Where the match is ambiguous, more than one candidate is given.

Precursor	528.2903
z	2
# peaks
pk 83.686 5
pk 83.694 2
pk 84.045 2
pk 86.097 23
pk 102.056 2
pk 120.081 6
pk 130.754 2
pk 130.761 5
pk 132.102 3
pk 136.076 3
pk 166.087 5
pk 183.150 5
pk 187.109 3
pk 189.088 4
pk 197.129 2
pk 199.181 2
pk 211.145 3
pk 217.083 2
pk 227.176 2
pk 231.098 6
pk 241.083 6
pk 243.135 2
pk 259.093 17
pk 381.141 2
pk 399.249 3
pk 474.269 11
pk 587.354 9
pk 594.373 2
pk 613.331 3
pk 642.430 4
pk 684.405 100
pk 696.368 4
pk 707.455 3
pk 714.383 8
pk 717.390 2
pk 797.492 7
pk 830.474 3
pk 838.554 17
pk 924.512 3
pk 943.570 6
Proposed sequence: EELPLGREL (99%)
Molecular formula: C46H78N12O16 | Monoisotopic mass: 1054.5659 Da | Matched intensity: 66% | Bond coverage: 5 of 8 | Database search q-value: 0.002 | Measured neutral mass: 1054.566 Da
Marked peaks:
y1 132.102
y4 474.269
y5 587.354
y6 684.405
y7 797.492
y7++ 399.249
b2 259.093
y2-H2O 243.135
b2-H2O 241.083
a1 102.056
a2 231.098
int(LP-CO) 183.150
int(LP) 211.145
imm(E-H2O) 84.045
imm(L/I) 86.097

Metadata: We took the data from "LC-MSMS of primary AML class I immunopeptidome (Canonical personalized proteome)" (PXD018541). Sample species: Homo sapiens. About 98 million thawed leukemic blasts were snap-frozen. MHC class I peptides were immunopurified and analysed by label-free LC-MS/MS on a Q Exactive HF, mostly in two technical replicates per sample. Conditions of this sample: material: xenograft tumor from NSG mouse; clinical group: acute myeloid leukemia; extract: MHC class I peptides. Protease digestion: not performed. The instrument in this experiment was Q Exactive HF.